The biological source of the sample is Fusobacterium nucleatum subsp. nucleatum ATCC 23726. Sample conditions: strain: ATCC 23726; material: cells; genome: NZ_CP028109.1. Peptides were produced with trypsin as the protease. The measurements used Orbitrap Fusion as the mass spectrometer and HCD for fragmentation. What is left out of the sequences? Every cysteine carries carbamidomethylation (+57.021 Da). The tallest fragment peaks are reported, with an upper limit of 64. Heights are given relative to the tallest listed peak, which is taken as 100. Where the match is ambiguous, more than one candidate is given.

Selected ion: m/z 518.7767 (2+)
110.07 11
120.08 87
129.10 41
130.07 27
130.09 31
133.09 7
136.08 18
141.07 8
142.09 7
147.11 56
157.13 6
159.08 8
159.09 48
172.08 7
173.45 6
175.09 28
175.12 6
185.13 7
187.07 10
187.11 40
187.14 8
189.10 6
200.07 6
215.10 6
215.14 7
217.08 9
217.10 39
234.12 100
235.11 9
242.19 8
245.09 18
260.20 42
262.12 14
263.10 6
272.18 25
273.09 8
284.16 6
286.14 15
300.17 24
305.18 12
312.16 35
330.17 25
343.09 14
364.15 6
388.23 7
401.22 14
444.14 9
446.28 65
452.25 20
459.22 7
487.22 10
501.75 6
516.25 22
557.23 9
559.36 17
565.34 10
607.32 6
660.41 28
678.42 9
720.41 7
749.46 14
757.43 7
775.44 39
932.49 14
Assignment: NFDTIWLK
ID confidence: 99%
Not ruled out: -
Formula: C50H73N11O13; Calculated monoisotopic mass: 1035.5389 Da; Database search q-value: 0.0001; Protein: AAA-ATPase-like domain-containing protein (HMPREF0397_0320, D5RAT5); Location: 136-143; Protein's organism: Fusobacterium nucleatum; Measured neutral mass: 1035.539 Da; Order not shown by the fragments: N1-F2
Identified fragments:
120.08 → imm F
129.10 → y1-H2O+
130.09 → y1-NH3+
147.11 → y1+
159.09 → imm W
187.14 → int(TI-CO)
215.14 → int(TI)
217.08 → int(DT)
234.12 → a2+
235.11 → int(FD-CO)
242.19 → y2-H2O+
245.09 → b2-NH3+
260.20 → y2+
262.12 → b2+
263.10 → int(FD)
272.18 → int(IW-CO)
300.17 → int(IW)
312.16 → int(DTI-H2O)
330.17 → int(DTI)
364.15 → int(FDT)
401.22 → int(TIW)
446.28 → y3+
516.25 → int(DTIW)
559.36 → y4+
660.41 → y5+
757.43 → y6-H2O+
775.44 → y6+